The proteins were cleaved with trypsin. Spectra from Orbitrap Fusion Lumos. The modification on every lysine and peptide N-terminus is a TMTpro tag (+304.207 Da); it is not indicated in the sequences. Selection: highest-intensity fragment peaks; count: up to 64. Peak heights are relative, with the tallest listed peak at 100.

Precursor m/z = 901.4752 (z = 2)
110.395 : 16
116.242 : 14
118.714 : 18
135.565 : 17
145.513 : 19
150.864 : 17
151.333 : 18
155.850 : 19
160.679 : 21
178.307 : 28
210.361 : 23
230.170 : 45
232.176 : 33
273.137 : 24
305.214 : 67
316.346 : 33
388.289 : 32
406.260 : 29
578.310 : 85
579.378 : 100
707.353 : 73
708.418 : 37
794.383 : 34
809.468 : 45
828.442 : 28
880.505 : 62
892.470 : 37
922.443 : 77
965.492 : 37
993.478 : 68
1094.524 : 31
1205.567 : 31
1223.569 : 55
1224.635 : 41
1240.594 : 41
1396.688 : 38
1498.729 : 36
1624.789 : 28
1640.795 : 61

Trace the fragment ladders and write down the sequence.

With a charge of 2+, the precursor at m/z 901.4752 amounts to 1800.936 Da as a neutral molecule.

In the y series, reading runs from the C-terminus and begins at water plus a proton (19.018):
y2 579.378: +560.360 = perhaps K(+304.21) + Q (order unknown)
y3 708.418: +129.040 = E
y4 809.468: +101.050 = T
y5 880.505: +71.037 = A
y 1224.635: +344.130 = an unread stretch
y 1396.688: +172.053 = perhaps D + G (order unknown)
What is left from the last y ion to MH+: 405.26 = T with the terminal +304.21

b ladder, starting at 1.007 for a proton, read from the N-terminus:
b1 406.260: +405.253 = T with the terminal +304.21
b3 578.310: +172.050 = perhaps D + G (order unknown)
b4 707.353: +129.043 = E
b5 794.383: +87.030 = S
b6 922.443: +128.060 = Q
b7 993.478: +71.035 = A
b8 1094.524: +101.046 = T
b9 1223.569: +129.045 = E
MH+ - H2O - last b ion: 560.36 = perhaps K(+304.21) + Q (order unknown)

What the steps support is T[172.050]ESQATE[560.360]; they leave the rest open.

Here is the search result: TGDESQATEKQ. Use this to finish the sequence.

172.050 Da is GD, whose residues add up to 172.048.
560.360 Da is K[TMTpro]Q, whose residues add up to 560.361.
Whole peptide: calculated 1800.935 Da, measured 1800.936.

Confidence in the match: 99%
Fragment ions: 305.214 (whole tag); 406.260 (b1+); 578.310 (b3+); 579.378 (y2+); 707.353 (b4+); 708.418 (y3+); 794.383 (b5+); 809.468 (y4+); 828.442 (b10++); 880.505 (y5+); 892.470 (precursor-H2O++); 922.443 (b6+); 993.478 (b7+); 1094.524 (b8+); 1205.567 (b9-H2O+); 1223.569 (b9+); 1224.635 (y8+); 1396.688 (y10+)